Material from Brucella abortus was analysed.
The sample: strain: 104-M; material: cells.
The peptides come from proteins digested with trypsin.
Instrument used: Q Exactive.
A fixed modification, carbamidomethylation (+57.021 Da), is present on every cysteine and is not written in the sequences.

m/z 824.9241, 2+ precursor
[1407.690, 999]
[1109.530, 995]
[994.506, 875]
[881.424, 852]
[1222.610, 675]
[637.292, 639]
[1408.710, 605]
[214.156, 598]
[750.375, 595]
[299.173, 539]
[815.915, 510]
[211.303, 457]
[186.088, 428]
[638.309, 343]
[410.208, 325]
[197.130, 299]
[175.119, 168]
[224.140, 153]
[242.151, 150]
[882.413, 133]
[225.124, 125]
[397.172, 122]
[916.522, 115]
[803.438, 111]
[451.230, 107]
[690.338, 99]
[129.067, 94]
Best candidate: QLGQLDLMIGEFER
Confidence: near certain, 99%
Other contenders: none found
Mods: none | Chemical formula: C72H117N19O23S | Monoisotopic mass: 1647.8290 Da | Precursor mass error: +2.8 ppm | Intensity explained: 82% | Bond coverage: 10 of 13 | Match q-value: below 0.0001 | Observed mass: 1647.834 Da | Residues whose order the peaks leave open: Q1-L2, G10-E11, F12-E13
Annotation:
175.12	y1
451.23	y3
637.29	y5
750.38	y6
881.42	y7
994.51	y8
1109.53	y9
1222.61	y10
1407.69	y12
242.15	b2
299.17	b3
224.14	b2-H2O
225.12	b2-NH3
410.21	b4-NH3
638.31	b6-NH3
214.16	a2
815.92	prec-H2O²⁺
186.09	int GQ